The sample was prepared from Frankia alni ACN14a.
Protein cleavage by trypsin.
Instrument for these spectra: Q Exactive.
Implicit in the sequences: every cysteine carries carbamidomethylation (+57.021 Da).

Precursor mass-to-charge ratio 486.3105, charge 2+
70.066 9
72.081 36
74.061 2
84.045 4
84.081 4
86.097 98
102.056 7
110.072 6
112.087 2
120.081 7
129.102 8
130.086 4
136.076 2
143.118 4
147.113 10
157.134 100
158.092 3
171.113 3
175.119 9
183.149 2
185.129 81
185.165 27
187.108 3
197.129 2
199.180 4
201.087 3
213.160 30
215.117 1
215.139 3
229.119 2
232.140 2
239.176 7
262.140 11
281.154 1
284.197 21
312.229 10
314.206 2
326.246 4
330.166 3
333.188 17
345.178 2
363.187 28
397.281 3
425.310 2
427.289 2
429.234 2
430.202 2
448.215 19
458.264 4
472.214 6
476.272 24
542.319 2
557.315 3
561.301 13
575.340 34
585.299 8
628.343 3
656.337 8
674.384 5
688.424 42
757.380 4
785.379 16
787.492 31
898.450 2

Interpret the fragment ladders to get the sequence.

Neutral precursor mass: 970.606 Da, from m/z 486.3105 at charge 2+.

y ions in order from the C-terminus, measured from water plus a proton (19.018):
y1 147.113: +128.095 = K
y2 262.140: +115.027 = D
y3 363.187: +101.047 = T
y4 476.272: +113.085 = L/I
y5 575.340: +99.068 = V
y6 688.424: +113.084 = L/I
y7 787.492: +99.068 = V
What remains between the final y ion and the whole peptide (MH+)? 184.12 = a gap that could be A + L/I

b series, reading in from the N-terminus, initial value a proton (1.007):
b2 185.129: +184.122 = a gap that could be A + L/I
b3 284.197: +99.068 = V
b4 397.281: +113.084 = L/I

Reading, N- to C-terminus: {184.122}VLVLTDK (unresolved stretches are given as masses). Read L as L or I.

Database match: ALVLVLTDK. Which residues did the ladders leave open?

184.122 Da is AL, whose residues add up to 184.121.
The peptide's calculated mass is 970.606 Da.

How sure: 0.99
Marked peaks:
  157.134 a2
  86.097 Imm-L/I
  185.129 b2
  688.424 y6
  72.081 Imm-V
  575.340 y5
  787.492 y7
  213.160 internal LV
  363.187 y3
  185.165 internal LV-CO
  476.272 y4
  284.197 b3
  262.140 y2
  312.229 internal VLV
  147.113 y1
  129.102 y1-H2O
  458.264 y4-H2O
  326.246 internal LVL
  130.086 y1-NH3
  84.081 Imm-K-NH3
  215.139 internal LT
  330.166 internal LTD
  397.281 b4
  345.178 y3-H2O
  314.206 internal VLT
  427.289 internal LVLT
  429.234 internal VLTD
  197.129 internal LT-H2O
  74.061 Imm-T
  425.310 internal LVLV
Probably mixed in: DRAELAELLDTGR, charge 3, m/z 486.92; its peaks: y1 175.119, y2 232.140, y3 333.188, y4 448.215, b4 472.214, y5 561.301, b5 585.299, b6 656.337, y6 674.384, b7 785.379